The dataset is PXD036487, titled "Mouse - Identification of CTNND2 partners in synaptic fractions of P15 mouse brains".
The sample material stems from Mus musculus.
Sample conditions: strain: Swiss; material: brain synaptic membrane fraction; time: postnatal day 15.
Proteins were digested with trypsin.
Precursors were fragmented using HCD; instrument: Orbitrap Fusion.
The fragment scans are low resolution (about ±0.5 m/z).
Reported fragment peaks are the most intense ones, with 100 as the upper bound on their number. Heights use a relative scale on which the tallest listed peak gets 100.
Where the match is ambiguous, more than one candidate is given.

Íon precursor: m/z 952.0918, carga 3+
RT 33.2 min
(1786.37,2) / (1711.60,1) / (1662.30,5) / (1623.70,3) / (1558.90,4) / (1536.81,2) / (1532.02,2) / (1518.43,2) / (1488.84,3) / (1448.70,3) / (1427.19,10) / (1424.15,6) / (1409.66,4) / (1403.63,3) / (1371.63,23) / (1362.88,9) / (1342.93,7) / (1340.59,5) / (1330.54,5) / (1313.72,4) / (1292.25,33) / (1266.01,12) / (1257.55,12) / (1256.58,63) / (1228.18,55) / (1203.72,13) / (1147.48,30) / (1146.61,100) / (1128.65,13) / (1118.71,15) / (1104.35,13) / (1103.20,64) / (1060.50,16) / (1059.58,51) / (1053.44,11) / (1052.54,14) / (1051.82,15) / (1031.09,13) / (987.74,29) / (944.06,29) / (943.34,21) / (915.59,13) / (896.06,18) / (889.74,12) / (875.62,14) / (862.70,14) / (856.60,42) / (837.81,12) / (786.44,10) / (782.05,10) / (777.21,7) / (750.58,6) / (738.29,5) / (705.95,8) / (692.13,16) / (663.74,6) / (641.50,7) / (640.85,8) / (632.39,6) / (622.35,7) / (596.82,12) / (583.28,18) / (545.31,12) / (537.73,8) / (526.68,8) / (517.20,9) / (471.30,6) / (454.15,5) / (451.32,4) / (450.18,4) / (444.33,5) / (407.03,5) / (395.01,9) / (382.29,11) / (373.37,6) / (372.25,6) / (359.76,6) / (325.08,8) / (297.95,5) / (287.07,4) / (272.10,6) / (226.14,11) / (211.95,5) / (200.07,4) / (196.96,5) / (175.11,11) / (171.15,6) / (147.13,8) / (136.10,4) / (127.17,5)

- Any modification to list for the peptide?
  Modifications to report: none.

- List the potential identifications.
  {"IGTAGYSSGSSGGGSGYQDLGTSDSGRASSK": "almost certain"}

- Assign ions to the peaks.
  Imm-Y = 136.10, y(1) = 147.13, b(2) = 171.15, b(3) = 272.10, b(4)-H2O = 325.08, a(5) = 372.25, b(5)-H2O = 382.29, y(11) 2+ = 526.68, b(6)-H2O = 545.31, y(12) 2+ = 583.28, a(7) = 622.35, b(7)-H2O = 632.39, y(13) 2+ = 640.85, y(7) = 692.13, y(15) 2+ = 786.44, y(19) 2+ = 915.59, y(20) 2+ = 944.06, y(21) 2+ = 987.74, y(22) 2+ = 1031.09, y(11) = 1052.54, y(11) iso1 = 1053.44, y(23) 2+ = 1059.58, y(24) 2+ = 1103.20, y(25) 2+ = 1146.61, y(26) 2+ = 1228.18, y(27) 2+ = 1256.58, y(28) 2+ = 1292.25, y(29) 2+ = 1342.93

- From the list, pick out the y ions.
  y1, y7, y11, y12, y13, y15, y19, y20, y21, y22, y23, y24, y25, y26, y27, y28 and y29.

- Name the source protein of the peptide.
  Leucine zipper putative tumor suppressor 3 (Lzts3, A2AHG0), residues 281 to 311.